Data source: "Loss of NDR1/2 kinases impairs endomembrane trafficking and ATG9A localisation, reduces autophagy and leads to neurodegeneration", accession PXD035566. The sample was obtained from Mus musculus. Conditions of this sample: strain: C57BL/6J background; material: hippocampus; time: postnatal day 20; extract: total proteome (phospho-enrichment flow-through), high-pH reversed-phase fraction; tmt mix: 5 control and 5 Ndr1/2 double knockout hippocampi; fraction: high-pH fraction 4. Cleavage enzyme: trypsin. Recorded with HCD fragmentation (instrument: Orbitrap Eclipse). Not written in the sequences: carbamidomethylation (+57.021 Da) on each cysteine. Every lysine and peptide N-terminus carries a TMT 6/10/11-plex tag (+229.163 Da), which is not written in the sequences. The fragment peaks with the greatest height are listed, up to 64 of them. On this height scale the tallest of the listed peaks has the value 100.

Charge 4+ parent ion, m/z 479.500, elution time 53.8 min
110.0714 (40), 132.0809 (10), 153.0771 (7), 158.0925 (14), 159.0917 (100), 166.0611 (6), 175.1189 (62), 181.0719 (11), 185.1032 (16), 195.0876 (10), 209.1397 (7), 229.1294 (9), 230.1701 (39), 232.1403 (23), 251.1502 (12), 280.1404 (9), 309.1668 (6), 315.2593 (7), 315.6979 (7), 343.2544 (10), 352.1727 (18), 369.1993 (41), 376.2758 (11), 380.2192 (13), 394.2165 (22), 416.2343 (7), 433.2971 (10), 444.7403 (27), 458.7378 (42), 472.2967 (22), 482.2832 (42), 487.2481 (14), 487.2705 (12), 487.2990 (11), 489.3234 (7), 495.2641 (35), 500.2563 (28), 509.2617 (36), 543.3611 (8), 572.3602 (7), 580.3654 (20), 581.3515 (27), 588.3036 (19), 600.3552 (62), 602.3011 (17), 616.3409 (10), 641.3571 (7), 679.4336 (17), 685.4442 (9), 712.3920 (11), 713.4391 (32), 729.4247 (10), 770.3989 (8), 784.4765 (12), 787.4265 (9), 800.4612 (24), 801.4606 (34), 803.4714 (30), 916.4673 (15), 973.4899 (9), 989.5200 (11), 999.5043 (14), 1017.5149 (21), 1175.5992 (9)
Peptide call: RNSAEETWMVIHGR
Confidence: confident
Other possibilities: none close
Calculated monoisotopic mass: 1913.9733 Da | Source protein: Cytochrome b5 type B (Cyb5b, Q9CQX2) | Location: 31-44 | Species: Mus musculus | Residues whose order the peaks leave open: R1-E5
Assigned peaks: 110.07 = H immonium; 158.09 = y1-NH3; 159.09 = W immonium; 175.12 = y1; 185.10 = y3(2+); 195.09 = HG internal; 230.17 = intact tag; 232.14 = y2; 251.15 = IH internal; 352.17 = y3-NH3; 369.20 = y3; 394.22 = b5(2+); 458.74 = b6(2+); 482.28 = y4; 509.26 = b7(2+); 581.35 = y5; 602.30 = b8(2+); 641.36 = b4-NH3; 712.39 = y6; 770.40 = b5-NH3; 787.43 = b5; 916.47 = b6; 989.52 = a7; 1017.51 = b7